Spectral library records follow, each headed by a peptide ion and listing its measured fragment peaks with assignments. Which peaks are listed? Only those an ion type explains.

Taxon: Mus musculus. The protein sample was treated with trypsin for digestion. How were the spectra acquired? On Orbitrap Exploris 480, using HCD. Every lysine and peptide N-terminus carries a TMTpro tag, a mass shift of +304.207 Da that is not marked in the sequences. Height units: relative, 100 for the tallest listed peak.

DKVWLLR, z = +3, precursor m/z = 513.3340
• 158.094 : 16.4 = y1-NH3
• 159.093 : 24.9 = imm W
• 175.120 : 100.0 = y1
• 271.179 : 9.1 = y2-NH3
• 288.205 : 8.0 = y2
• 305.216 : 21.5 = whole tag
• 384.264 : 6.5 = y3-NH3
• 401.290 : 12.3 = y3
• 420.245 : 12.7 = b1
• 426.779 : 13.7 = b2^2+
• 476.314 : 39.1 = b3^2+
• 559.877 : 21.2 = y6^2+
• 569.355 : 26.1 = b4^2+
• 587.371 : 8.3 = y4
• 625.896 : 11.1 = b5^2+
• 686.440 : 7.3 = y5
Chance of being right: 0.99

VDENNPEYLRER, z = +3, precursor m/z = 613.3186
• 136.077 : 77.2 = imm Y
• 175.121 : 100.0 = y1
• 304.165 : 9.9 = y2
• 305.217 : 15.6 = whole tag
• 368.712 : 9.4 = y5^2+
• 481.761 : 11.8 = y7^2+
• 482.263 : 12.1 = y7^2+ isotope
• 519.315 : 18.7 = b2
• 648.359 : 11.7 = b3
• 660.326 : 18.1 = y10^2+
• 719.390 : 14.0 = y5-NH3
• 762.403 : 12.6 = b4
• 945.485 : 20.2 = y7-NH3
• 962.514 : 13.9 = y7
Chance of being right: 0.90

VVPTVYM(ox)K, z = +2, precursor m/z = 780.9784
• 136.077 : 4.3 = imm Y
• 305.217 : 36.3 = whole tag
• 376.291 : 33.6 = a1
• 404.286 : 100.0 = b1
• 451.324 : 35.8 = y1
• 475.361 : 15.9 = a2
• 503.356 : 84.6 = b2
• 534.362 : 21.1 = y2-CH4SO
• 598.359 : 6.5 = y2
• 683.450 : 4.4 = b4-H2O
• 697.426 : 26.2 = y3-CH4SO
• 701.457 : 10.1 = b4
• 748.978 : 35.2 = parent-CH4SO^2+
• 761.426 : 9.7 = y3
• 772.532 : 6.4 = a5
• 796.496 : 7.2 = y4-CH4SO
• 800.527 : 14.7 = b5
• 860.494 : 4.4 = y4
• 897.542 : 3.9 = y5-CH4SO
• 935.599 : 9.1 = a6
• 963.591 : 9.1 = b6
• 994.599 : 49.6 = y6-CH4SO
• 1046.631 : 4.3 = b7-CH4SO
• 1058.597 : 18.0 = y6
• 1093.667 : 14.2 = y7-CH4SO
• 1157.666 : 3.6 = y7
Chance of being right: 0.99

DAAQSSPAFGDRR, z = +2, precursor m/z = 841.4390
• 175.120 : 100.0 = y1
• 313.212 : 14.3 = y2-H2O
• 314.195 : 11.7 = y2-NH3
• 331.223 : 59.8 = y2
• 420.244 : 40.3 = b1
• 491.282 : 11.7 = b2
• 562.321 : 20.1 = b3
• 631.821 : 39.0 = y12^2+
• 644.322 : 9.3 = PAFGDR internal
• 690.379 : 17.4 = b4
• 754.384 : 20.3 = b12^2+
• 760.387 : 8.4 = b5-NH3
• 777.415 : 42.7 = b5
• 832.433 : 57.9 = parent-H2O^2+
• 832.932 : 87.3 = parent-NH3^2+
• 846.432 : 17.6 = b6-H2O
• 864.444 : 18.2 = b6
• 1244.626 : 11.5 = y12-H2O
• 1245.610 : 25.7 = y12-NH3
• 1262.635 : 12.6 = y12
• 1351.649 : 21.8 = b11
• 1507.753 : 17.9 = b12
Chance of being right: 0.99

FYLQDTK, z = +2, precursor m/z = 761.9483
• 120.082 : 6.5 = imm F
• 136.077 : 10.7 = imm Y
• 305.216 : 55.6 = whole tag
• 424.291 : 42.1 = a1
• 451.324 : 43.9 = y1
• 452.287 : 100.0 = b1
• 552.373 : 85.0 = y2
• 587.357 : 25.1 = a2
• 615.351 : 84.5 = b2
• 667.400 : 43.9 = y3
• 700.442 : 16.3 = a3
• 728.437 : 52.3 = b3
• 753.430 : 5.1 = parent-NH3^2+
• 777.450 : 5.0 = y4-H2O
• 778.432 : 12.6 = y4-NH3
• 795.460 : 38.8 = y4
• 828.500 : 9.6 = a4
• 856.497 : 38.0 = b4
• 908.546 : 32.4 = y5
• 971.525 : 61.4 = b5
• 1071.609 : 32.1 = y6
• 1072.569 : 8.1 = b6
Chance of being right: 0.99